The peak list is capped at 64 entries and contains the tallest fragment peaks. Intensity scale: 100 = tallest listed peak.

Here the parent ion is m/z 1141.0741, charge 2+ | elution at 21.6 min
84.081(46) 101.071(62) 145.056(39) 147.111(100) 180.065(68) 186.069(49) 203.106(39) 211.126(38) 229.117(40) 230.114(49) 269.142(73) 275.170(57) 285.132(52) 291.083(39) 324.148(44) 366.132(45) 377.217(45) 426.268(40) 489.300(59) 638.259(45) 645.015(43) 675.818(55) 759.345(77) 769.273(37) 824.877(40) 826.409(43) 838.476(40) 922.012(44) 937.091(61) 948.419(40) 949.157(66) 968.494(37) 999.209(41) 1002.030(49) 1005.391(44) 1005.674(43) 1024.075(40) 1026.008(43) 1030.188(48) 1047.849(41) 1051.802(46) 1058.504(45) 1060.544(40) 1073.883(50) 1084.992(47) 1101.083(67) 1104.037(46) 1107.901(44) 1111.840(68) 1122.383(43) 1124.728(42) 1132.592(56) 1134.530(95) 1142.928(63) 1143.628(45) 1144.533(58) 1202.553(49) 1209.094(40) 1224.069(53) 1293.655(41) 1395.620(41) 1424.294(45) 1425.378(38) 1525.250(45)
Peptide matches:
1) ARFYPEDVSEELIQDITQK	low, 60%
2) other	low, 40%
Neutral mass: 2280.134 Da
Peaks accounted for: immonium K-NH3 (84.08), immonium Q (101.07), y(1) (147.11), y(2) (275.17), y(4) (489.30)

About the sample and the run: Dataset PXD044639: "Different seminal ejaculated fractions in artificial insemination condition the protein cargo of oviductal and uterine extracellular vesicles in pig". Material from Sus scrofa domesticus was analysed. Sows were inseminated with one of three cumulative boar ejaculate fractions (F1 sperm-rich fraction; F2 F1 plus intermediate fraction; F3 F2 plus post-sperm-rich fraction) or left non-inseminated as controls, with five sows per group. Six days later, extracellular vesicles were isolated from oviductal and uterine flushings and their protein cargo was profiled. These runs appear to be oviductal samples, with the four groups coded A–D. Experimental condition: strain: Large White x Landrace crossbred sows; time: day 6 after onset of estrus or insemination; method: Agilent 6550 Q-TOF, reversed-phase C18, positive ESI, auto MS/MS. The protease here was trypsin. Fragmentation = CID.